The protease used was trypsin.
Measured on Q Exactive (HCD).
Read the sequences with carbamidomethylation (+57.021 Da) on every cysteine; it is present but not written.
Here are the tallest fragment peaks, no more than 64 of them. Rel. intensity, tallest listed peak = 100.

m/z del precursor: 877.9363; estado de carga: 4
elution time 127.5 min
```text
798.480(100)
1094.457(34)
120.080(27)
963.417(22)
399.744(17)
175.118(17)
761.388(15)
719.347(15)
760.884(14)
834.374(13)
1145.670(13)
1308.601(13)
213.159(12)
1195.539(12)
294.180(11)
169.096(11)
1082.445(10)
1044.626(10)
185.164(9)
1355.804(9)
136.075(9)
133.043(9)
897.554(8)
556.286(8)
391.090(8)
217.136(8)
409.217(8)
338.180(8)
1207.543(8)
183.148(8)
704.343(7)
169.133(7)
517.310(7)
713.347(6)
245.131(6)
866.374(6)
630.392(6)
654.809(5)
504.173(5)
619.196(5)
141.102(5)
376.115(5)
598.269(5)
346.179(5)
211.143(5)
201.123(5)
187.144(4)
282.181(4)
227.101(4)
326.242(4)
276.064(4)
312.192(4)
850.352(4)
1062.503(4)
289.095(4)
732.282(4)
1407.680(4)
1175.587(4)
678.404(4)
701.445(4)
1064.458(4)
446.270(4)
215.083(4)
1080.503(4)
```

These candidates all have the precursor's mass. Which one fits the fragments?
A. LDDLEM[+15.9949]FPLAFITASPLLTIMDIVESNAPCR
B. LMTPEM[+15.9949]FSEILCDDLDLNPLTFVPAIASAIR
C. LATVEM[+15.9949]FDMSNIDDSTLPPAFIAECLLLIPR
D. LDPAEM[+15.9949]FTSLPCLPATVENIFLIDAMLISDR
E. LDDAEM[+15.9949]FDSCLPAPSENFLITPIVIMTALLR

B.

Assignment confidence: 98%
Fragment assignments: 798.480 [y8] | 120.080 [imm(F)] | 399.744 [y8++] | 175.118 [y1] | 1145.670 [y11] | 1308.601 [b11] | 1195.539 [b10] | 294.180 [int PLT-H2O] | 169.096 [int PA] | 1082.445 [b9] | 1044.626 [y10] | 1355.804 [y13] | 133.043 [imm(C(cam))] | 897.554 [y9] | 391.090 [int CDD] | 217.136 [a2] | 183.148 [int PL-CO] | 517.310 [y5] | 245.131 [b2] | 866.374 [b7] | 630.392 [y6] | 504.173 [int LCDD] | 141.102 [int PA-CO] | 346.179 [b3] | 211.143 [int PL] | 282.181 [int PAI] | 227.101 [int PE] | 276.064 [int CD] | 312.192 [int PLT] | 678.404 [y13++] | 446.270 [y4]
Likely also present: VLLFCQMTSLMTIMEDYFAYR (3+, m/z 878.08): 213.159 [b2] | 326.242 [b3] | 338.180 [y2] | 409.217 [y3] | 556.286 [y4] | 719.347 [y5] | 834.374 [y6] | 963.417 [y7] | 1094.457 [y8] | 1207.543 [y9]